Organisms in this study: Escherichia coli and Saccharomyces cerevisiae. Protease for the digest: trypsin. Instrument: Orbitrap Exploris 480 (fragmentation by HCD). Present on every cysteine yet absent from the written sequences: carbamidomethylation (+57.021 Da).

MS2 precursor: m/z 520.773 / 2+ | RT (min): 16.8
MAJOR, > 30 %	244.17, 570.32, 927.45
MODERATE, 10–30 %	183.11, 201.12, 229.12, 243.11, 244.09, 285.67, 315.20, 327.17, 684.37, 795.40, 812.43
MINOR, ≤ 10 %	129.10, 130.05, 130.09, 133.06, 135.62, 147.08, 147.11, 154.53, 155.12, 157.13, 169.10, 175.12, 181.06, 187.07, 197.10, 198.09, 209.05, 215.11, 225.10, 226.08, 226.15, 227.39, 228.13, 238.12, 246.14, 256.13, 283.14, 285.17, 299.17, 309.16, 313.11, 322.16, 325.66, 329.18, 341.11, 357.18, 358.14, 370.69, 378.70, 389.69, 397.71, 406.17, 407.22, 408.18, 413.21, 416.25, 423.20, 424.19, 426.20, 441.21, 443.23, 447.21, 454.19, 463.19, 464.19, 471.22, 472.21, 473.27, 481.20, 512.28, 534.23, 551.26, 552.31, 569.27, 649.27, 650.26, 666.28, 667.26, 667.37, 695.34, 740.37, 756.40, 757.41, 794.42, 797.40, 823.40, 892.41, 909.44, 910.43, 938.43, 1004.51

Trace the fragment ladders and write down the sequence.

The neutral mass is 1039.531 Da for the 2+ precursor at m/z 520.773.

We read the y series from the C-terminus, starting from water plus a proton (19.018):
y1 147.11: +128.09 = K
y2 244.17: +97.06 = P
y3 315.20: +71.03 = A
y4 416.25: +101.05 = T
y5 473.27: +57.02 = G
y6 570.32: +97.05 = P
y7 684.37: +114.05 = N
y8 812.43: +128.06 = Q
y9 927.45: +115.02 = D
Whole peptide (MH+) minus the last y ion: 113.09 = L/I

Series: b; read from: N-terminus; start: a proton (1.007):
b2 229.12: +228.11 = a gap, perhaps D + L/I, or E + V, or M + P
b3 357.18: +128.06 = Q
b4 471.22: +114.04 = N

IDQNPGTAPK, calculated mass 1039.530 Da, is the peptide that was matched. Telling L from I takes more than these masses.

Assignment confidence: secure, 99%
Ions assigned: 129.10: y1-H2O, 130.09: y1-NH3, 147.11: y1, 169.10: int(AP), 201.12: a2, 215.11: int(QN-CO), 226.15: y2-H2O, 228.13: y5-H2O++, 229.12: b2, 238.12: int(PGT-H2O), 243.11: int(QN), 244.09: int(DQ), 244.17: y2, 256.13: int(PGT), 285.67: y6++, 315.20: y3, 327.17: int(PGTA), 329.18: a3, 357.18: b3, 358.14: int(DQN), 397.71: y8-H2O++, 416.25: y4, 454.19: b4-NH3, 471.22: b4, 473.27: y5, 552.31: y6-H2O, 570.32: y6, 684.37: y7, 794.42: y8-H2O, 795.40: y8-NH3, 812.43: y8, 909.44: y9-H2O, 910.43: y9-NH3, 927.45: y9